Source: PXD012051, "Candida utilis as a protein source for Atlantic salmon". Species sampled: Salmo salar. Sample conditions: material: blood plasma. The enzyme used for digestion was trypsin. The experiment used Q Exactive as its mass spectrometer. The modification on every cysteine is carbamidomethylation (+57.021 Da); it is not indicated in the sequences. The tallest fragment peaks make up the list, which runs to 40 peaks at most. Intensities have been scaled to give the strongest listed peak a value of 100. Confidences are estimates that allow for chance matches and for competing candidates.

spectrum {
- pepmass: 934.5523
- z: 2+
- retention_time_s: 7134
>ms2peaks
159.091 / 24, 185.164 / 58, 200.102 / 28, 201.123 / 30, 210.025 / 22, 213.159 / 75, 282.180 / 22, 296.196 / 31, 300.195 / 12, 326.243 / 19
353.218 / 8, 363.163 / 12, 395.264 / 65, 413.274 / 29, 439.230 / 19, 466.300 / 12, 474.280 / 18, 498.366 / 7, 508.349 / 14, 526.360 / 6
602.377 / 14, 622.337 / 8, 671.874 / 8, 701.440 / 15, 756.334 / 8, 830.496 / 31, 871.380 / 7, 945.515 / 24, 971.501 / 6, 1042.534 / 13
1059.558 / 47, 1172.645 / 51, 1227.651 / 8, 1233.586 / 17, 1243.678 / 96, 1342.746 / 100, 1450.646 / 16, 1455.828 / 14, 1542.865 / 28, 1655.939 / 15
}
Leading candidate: LVLSIVALNDEVKWLR
Estimated probability: 0.99
Chemical formula: C87H146N22O23; Monoisotopic mass: 1867.0931 Da; Mass error: -1.6 ppm; Explained intensity: 78%; Backbone bonds with an ion: 12 of 15; Taxon: Salmo salar; Order not fixed by the main ion series: L1-V2, W14-R16
What each peak is: 159.091 = W immonium | 185.164 = a2 | 201.123 = internal-LS | 213.159 = b2 | 326.243 = b3 | 395.264 = b4-H2O | 413.274 = b4 | 474.280 = y3 | 498.366 = a5 | 508.349 = b5-H2O | 526.360 = b5 | 602.377 = y4 | 622.337 = y10++ | 671.874 = y11++ | 701.440 = y5 | 830.496 = y6 | 945.515 = y7 | 1042.534 = y8-NH3 | 1059.558 = y8 | 1172.645 = y9 | 1243.678 = y10 | 1342.746 = y11 | 1455.828 = y12 | 1542.865 = y13 | 1655.939 = y14